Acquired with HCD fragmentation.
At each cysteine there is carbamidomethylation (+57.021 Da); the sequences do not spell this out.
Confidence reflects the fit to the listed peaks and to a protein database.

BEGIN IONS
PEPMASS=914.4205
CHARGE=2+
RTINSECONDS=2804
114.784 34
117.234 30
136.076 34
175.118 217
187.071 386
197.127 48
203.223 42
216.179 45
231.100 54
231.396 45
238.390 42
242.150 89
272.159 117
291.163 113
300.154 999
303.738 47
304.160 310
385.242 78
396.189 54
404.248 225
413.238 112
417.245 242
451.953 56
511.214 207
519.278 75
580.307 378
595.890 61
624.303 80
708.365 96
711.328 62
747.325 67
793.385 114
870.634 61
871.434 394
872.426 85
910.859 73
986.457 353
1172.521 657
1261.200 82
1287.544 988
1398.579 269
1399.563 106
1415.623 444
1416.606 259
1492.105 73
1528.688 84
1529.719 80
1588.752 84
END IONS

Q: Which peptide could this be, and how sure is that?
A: GEILQDGEDYQYIER
ID confidence: 99%

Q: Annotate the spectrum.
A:
imm(Y)	136.08
y1	175.12
b2	187.07
internal LQ	242.15
a3	272.16
b3	300.15
y2	304.16
a4	385.24
b4	413.24
y3	417.25
y4	580.31
y5	708.37
y6	871.43
y7	986.46
y9	1172.52
y10	1287.54
y11-NH3	1398.58
y12	1528.69

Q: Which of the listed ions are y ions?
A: y1, y2, y3, y4, y5, y6, y7, y9, y10 and y12.

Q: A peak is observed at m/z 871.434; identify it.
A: The m/z 871.434 peak is y6, meaning the last 6 residues (YQYIER), charge 1+.

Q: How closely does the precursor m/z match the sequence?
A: With a calculated m/z of 914.4234, the error comes to -3.2 ppm.